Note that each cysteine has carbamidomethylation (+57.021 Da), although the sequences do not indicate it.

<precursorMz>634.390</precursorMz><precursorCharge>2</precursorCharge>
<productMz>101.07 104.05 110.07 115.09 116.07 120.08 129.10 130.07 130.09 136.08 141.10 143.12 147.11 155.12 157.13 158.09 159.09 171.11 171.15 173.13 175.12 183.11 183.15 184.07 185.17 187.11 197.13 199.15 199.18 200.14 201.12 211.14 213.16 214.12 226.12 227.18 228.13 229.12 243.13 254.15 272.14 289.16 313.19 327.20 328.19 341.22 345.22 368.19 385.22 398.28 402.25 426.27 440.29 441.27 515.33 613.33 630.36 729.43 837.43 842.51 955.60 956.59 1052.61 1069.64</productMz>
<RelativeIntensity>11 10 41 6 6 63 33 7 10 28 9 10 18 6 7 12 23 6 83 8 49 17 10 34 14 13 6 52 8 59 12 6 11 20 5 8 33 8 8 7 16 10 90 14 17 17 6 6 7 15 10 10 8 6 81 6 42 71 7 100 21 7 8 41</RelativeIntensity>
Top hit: VVNILVDIINR 99%
Matched intensity: 69%
Bond coverage: 9 of 10
From protein: Nuclear pore complex subunit Nup192 (NCU00273, Q7RZU0)
Protein positions: 838-848
Species: Neurospora crassa
Residues whose order the peaks leave open: none
Assignments:
158.09  y1-NH3+
171.15  a2+
175.12  y1+
185.17  int. LV-CO
199.15  b2+
199.18  int. IL-CO
200.14  int. NI-CO
201.12  int. DI-CO
213.16  int. LV
214.12  int. VN
227.18  int. IL
228.13  int. NI
229.12  int. DI
272.14  y2-NH3+
289.16  y2+
313.19  b3+
327.20  int. VNI
328.19  int. LVD
341.22  int. NIL
385.22  y3-NH3+
398.28  a4+
402.25  y3+
426.27  b4+
440.29  int. VNIL
441.27  int. ILVD
515.33  y4+
613.33  y5-NH3+
630.36  y5+
729.43  y6+
842.51  y7+
955.60  y8+
1052.61  y9-NH3+
1069.64  y9+

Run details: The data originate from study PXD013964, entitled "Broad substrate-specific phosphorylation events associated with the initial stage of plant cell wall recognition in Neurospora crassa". Source species: Neurospora crassa. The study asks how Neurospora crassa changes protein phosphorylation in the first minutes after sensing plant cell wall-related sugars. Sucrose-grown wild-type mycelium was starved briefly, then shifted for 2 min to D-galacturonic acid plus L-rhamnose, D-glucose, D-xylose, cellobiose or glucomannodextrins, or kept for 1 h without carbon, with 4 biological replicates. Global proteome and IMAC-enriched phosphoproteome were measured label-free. Sample conditions: strain: FGSC 2489; genotype: wild type; medium: Vogel's salts, pre-grown on 2% sucrose; treatment: cellobiose; dose: 0.5%; time: 2 minute. The proteins underwent trypsin digestion. The mass spectrometer was Q Exactive.